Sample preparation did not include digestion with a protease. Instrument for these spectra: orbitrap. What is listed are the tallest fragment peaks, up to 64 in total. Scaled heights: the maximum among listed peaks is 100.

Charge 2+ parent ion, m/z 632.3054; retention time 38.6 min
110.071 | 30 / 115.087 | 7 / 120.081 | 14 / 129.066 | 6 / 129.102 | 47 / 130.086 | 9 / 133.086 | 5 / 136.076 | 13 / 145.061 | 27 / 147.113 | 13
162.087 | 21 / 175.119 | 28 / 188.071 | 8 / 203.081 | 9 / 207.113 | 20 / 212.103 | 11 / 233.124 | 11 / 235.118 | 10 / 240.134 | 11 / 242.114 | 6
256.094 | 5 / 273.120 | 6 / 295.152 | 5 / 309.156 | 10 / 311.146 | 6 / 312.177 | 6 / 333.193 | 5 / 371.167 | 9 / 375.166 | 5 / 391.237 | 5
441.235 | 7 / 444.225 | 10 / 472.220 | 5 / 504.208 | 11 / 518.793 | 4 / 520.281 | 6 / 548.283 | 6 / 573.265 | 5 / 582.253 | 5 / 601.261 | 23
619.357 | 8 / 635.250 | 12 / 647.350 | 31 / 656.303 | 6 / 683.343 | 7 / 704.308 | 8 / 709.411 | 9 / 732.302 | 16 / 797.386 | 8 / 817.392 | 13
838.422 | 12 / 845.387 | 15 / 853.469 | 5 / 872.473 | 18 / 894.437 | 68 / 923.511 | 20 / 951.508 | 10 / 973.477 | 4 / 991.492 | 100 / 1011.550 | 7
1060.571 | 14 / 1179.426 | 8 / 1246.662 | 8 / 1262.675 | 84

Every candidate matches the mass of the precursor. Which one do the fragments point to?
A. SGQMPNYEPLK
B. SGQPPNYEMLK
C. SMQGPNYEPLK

Option: B; peptide: SGQPPNYEMLK.

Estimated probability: 99%
Interpreted peaks: 147.113 y1 +K; 391.237 y3 +ML; 520.281 y4 +E; 683.343 y5 +Y; 797.386 y6 +N; 894.437 y7 +P; 991.492 y8 +P; 145.061 b2 +SG; 273.120 b3 +Q; 129.102 y1-H2O; 130.086 y1-NH3; 973.477 y8-H2O; 256.094 b3-NH3; 309.156 int PPN; 375.166 int PNY; 472.220 int PPNY; 504.208 int PNYE; 601.261 int PPNYE; 635.250 int PNYEM; 732.302 int PPNYEM; 136.076 imm Y
Another precursor seems to contribute: SFRYNGLIHR (2+), giving 175.119 y1; 312.177 y2; 709.411 y6; 838.422 b7; 872.473 y7; 951.508 b8